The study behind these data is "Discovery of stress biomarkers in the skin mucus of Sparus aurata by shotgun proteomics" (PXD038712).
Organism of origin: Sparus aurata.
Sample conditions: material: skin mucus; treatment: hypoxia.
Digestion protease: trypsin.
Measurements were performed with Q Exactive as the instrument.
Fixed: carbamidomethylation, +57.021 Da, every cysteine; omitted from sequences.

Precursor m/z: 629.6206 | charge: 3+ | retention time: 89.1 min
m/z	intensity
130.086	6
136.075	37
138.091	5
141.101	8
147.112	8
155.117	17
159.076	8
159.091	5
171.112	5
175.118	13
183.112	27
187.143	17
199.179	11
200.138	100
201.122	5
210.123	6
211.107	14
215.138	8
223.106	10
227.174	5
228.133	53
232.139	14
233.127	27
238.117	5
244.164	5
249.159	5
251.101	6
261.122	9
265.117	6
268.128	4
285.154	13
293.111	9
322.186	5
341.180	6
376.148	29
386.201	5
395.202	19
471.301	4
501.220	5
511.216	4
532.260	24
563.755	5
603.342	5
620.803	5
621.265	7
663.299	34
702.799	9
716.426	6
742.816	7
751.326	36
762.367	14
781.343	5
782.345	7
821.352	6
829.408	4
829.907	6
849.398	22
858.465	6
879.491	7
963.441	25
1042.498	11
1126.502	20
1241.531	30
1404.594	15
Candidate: NLGTPYDYNSVMHYGR
How sure: firm
Calculated monoisotopic mass: 1885.8417 Da
Mass error: -0.9 ppm
Cleavages seen: 14 of 15
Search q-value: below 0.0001
Interpreted peaks:
Y immonium 136.08
internal GT 159.08
internal LG 171.11
y1 175.12
a2 200.14
b2-H2O 210.12
b2-NH3 211.11
b2 228.13
y2 232.14
internal PY-CO 233.13
internal PY 261.12
b3-NH3 268.13
b3 285.15
internal PYD 376.15
b4 386.20
y3 395.20
y4 532.26
y9^2+ 563.76
y10^2+ 621.27
y5 663.30
y11^2+ 702.80
y12-NH3^2+ 742.82
y12^2+ 751.33
y6 762.37
y14-H2O^2+ 821.35
y7 849.40
y8 963.44
y9 1126.50
y10 1241.53
y11 1404.59